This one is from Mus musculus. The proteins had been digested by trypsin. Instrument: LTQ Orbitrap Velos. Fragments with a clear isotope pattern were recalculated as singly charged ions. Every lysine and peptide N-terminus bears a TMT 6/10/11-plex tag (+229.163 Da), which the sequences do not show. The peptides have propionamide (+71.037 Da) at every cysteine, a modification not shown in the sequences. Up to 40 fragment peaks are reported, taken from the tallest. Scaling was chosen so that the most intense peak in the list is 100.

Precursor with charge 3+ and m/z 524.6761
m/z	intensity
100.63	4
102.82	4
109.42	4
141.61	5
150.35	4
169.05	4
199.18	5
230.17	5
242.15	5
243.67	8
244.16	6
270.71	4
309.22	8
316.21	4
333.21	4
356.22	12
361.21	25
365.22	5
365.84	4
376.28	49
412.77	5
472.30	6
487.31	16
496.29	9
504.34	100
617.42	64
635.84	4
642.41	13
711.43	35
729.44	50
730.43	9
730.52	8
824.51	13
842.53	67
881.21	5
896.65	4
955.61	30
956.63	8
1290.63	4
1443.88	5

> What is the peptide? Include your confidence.
  LEVASLLLQK | almost certain

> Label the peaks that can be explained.
y2 (504.34) | b6 (842.53) | y3 (617.42) | b5 (729.44) | y1 (376.28) | b5-H2O (711.43) | b7 (955.61) | y2-NH3 (487.31) | b6-H2O (824.51) | b4 (642.41) | y3++ (309.22) | b2 (472.30) | y2-NH3++ (244.16) | int. LQ (242.15) | tag ion (230.17)

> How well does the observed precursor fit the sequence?
The calculated m/z equals 524.6761; accordingly, the error equals +0.1 ppm.

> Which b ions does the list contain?
b2, b4, b5, b6 and b7.

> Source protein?
Ankyrin-3 (Ank3, G5E8K5), residues 561 to 570.

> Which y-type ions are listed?
y1, y2 and y3.